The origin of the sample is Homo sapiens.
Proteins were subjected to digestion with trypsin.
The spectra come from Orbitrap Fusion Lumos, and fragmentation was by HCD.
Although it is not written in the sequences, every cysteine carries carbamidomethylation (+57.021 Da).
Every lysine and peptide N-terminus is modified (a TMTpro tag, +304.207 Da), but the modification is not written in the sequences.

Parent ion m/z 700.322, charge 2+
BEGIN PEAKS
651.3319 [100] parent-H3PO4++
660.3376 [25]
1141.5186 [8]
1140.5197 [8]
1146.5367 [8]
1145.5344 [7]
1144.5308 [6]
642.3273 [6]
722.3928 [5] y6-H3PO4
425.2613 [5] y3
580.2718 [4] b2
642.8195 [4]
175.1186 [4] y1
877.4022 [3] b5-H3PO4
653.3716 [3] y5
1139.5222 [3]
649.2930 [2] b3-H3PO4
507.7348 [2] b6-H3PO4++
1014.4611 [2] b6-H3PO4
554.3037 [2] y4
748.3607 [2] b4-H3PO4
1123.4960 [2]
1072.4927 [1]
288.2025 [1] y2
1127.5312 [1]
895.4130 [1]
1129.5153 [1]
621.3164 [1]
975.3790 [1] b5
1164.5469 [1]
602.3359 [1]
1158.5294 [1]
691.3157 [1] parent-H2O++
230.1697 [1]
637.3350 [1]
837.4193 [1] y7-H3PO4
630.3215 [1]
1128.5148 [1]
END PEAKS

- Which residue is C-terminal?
  R = arginine.

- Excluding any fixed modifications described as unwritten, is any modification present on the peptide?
  Yes - phosphorylation on S3.

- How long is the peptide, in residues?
  The peptide has 8 residues.

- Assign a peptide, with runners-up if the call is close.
  CDS[Phospho]VEHLR (firm, 99%)

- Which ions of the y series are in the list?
  y1, y2, y3, y4 and y5.

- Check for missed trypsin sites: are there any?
  No site was missed.